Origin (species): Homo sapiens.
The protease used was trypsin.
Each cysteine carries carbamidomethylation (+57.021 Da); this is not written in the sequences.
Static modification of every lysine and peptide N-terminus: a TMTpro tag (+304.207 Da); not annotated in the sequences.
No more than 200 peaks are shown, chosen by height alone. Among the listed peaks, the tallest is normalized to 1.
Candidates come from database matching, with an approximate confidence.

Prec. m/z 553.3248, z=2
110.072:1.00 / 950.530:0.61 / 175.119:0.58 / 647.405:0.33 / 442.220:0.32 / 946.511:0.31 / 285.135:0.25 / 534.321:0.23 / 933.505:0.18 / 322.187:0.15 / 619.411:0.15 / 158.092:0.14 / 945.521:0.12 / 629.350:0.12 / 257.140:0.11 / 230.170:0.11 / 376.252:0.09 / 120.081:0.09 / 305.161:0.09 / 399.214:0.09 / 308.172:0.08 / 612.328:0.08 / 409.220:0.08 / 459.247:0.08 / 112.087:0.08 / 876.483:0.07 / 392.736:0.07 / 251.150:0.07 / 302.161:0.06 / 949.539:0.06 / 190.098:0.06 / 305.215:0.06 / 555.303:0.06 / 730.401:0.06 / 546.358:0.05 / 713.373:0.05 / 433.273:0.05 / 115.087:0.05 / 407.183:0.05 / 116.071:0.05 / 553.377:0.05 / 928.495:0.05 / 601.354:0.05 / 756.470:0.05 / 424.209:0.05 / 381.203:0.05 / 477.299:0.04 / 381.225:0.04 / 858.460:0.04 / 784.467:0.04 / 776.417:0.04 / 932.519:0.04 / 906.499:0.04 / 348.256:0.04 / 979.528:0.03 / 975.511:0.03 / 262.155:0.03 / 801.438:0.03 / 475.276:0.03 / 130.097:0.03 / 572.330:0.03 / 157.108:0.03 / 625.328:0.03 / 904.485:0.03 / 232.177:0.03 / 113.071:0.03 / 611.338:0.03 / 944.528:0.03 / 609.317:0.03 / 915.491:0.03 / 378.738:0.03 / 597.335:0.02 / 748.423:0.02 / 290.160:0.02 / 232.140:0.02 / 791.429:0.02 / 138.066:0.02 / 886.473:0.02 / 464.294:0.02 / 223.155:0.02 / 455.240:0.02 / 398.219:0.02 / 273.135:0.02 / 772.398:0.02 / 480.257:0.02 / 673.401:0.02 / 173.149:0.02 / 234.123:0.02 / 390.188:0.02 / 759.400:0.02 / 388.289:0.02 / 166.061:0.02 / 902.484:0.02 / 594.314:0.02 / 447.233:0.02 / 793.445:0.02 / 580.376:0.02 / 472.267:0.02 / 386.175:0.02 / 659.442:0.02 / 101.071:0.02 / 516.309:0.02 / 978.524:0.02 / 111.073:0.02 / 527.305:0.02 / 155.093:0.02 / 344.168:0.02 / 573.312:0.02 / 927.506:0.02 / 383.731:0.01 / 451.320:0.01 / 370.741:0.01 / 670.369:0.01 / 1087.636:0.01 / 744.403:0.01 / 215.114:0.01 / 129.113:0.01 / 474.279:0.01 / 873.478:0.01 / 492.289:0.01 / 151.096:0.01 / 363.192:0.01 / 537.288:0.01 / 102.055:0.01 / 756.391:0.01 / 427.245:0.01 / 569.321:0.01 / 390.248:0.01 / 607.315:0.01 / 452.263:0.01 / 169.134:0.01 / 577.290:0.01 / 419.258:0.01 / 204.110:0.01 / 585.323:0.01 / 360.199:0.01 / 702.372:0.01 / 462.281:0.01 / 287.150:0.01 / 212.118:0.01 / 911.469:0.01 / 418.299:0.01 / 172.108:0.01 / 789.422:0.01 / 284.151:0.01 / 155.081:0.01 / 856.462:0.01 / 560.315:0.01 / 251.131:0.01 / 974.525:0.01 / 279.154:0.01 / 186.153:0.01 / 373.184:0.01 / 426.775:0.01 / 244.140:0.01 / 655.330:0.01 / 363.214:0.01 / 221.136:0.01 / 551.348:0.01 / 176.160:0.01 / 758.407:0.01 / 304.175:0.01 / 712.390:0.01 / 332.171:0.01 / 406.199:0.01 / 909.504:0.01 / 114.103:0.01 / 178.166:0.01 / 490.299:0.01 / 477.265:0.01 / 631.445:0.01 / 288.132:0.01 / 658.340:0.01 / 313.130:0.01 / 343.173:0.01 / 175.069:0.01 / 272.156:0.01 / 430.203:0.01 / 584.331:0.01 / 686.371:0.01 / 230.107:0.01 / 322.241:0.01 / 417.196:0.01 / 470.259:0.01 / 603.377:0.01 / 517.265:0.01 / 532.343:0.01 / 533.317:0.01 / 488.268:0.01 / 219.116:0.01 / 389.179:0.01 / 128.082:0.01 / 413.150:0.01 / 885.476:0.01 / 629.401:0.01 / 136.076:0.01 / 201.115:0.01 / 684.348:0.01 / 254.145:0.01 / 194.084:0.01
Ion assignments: y1+ (175.119) | y2+ (322.187) | y3+ (459.247) | y4+ (572.330) | y5+ (629.350) | y6+ (730.401) | b1+ (376.252) | b2+ (477.299) | b3+ (534.321) | b4+ (647.405) | b5+ (784.467) | b5++ (392.736) | y1-H2O+ (157.108) | y1-NH3+ (158.092) | y2-H2O+ (304.175) | y2-NH3+ (305.161) | y3-NH3+ (442.220) | y4-NH3+ (555.303) | y5-NH3+ (612.328) | y6-H2O+ (712.390) | y6-NH3+ (713.373) | b3-H2O+ (516.309) | b4-H2O+ (629.401) | b5-H2O++ (383.731) | a1+ (348.256) | a4+ (619.411) | a5+ (756.470) | int(LH-CO) (223.155) | int(LH) (251.150) | int(HF-CO) (257.140) | int(HF) (285.135) | int(GLH) (308.172) | int(LHF) (398.219) | int(TGLH) (409.220) | int(GLHF) (455.240) | immonium H (110.072) | immonium R-NH3 (112.087) | immonium F (120.081) | immonium R (129.113) | tag ion (305.215)
Best candidate: ATGLHFR, probability 99%
Molecular formula: C44[13C]7H81N13[15N]2O12; Error: -1.3 ppm; Share of listed intensity explained: 53%; Bonds covered: 6 of 6; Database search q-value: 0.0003; Measured neutral mass: 1104.635 Da; Stretches of unproven order: none